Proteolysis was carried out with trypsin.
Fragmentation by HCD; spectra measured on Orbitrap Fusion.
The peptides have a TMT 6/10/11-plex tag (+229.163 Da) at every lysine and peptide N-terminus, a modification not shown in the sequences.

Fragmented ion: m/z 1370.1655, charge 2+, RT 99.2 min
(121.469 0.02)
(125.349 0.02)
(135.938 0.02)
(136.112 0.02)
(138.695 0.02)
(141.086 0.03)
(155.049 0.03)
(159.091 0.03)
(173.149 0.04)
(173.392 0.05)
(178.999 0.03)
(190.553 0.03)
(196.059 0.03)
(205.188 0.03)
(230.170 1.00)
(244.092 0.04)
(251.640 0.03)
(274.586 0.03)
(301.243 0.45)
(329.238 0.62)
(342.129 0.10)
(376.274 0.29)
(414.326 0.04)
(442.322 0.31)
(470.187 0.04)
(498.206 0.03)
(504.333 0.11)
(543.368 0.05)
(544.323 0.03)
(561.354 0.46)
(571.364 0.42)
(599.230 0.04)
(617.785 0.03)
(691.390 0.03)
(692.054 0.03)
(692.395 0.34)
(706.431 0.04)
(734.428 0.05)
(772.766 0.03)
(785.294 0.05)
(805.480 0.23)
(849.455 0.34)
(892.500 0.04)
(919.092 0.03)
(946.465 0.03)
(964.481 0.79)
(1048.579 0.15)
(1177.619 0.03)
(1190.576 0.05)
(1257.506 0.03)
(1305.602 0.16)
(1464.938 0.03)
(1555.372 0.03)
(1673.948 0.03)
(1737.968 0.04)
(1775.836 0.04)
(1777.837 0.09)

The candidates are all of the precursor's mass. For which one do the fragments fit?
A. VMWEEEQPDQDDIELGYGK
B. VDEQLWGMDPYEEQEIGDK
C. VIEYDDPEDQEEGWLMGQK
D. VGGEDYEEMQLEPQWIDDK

C, sequence VIEYDDPEDQEEGWLMGQK. A count of matched b and y ions gives 2 for A, 2 for B, 16 for C and 2 for D.

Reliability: 99%
Annotation:
tag ion: 230.170
b6: 964.481
b1: 329.238
y3: 561.354
a1: 301.243
b3: 571.364
y4: 692.395
b5: 849.455
b2: 442.322
y1: 376.274
y5: 805.480
b9: 1305.602
y7: 1048.579
y2: 504.333
internal DPE: 342.129
a3: 543.368
b4: 734.428
b8: 1190.576
internal PEDQE: 599.230
a2: 414.326
y13: 1775.836
a4: 706.431
internal DQ: 244.092
internal PEDQ: 470.187
y8: 1177.619
b6-H2O: 946.465
imm. W: 159.091
y3-NH3: 544.323